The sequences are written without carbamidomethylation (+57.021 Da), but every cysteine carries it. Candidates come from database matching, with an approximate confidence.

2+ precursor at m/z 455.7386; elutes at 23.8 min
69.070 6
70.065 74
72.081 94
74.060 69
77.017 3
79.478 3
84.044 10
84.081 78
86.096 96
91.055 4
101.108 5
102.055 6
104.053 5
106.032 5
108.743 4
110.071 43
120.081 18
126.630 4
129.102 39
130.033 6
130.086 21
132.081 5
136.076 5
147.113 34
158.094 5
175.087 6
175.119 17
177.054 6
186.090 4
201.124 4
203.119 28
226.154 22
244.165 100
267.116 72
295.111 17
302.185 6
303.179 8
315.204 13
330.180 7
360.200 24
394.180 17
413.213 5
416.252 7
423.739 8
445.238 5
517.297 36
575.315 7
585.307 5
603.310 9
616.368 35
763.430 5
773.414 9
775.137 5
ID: M[Oxidation]FVTTAPK [near certain]
Matched intensity: 70%; Neutral mass: 909.463 Da
Fragment matches: immonium P 70.065 | immonium V 72.081 | immonium T 74.060 | immonium K-17 84.081 | immonium K 101.108 | immonium M 104.053 | immonium F 120.081 | y1-18 129.102 | y1-17 130.086 | y1 147.113 | internal-VT 201.124 | y2-18 226.154 | y2 244.165 | a2 267.116 | b2 295.111 | y3 315.204 | b3-64 330.180 | b3 394.180 | y4 416.252 | prec-64^2 423.739 | y5 517.297 | b6-64 603.310 | y6 616.368 | y7 763.430

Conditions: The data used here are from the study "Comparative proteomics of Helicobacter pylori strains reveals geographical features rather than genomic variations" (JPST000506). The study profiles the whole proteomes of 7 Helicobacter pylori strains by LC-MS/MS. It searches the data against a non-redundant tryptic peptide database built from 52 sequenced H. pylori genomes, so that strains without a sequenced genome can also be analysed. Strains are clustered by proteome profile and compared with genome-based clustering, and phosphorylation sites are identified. Sample conditions: organism: Helicobacter pylori. The protease used was trypsin.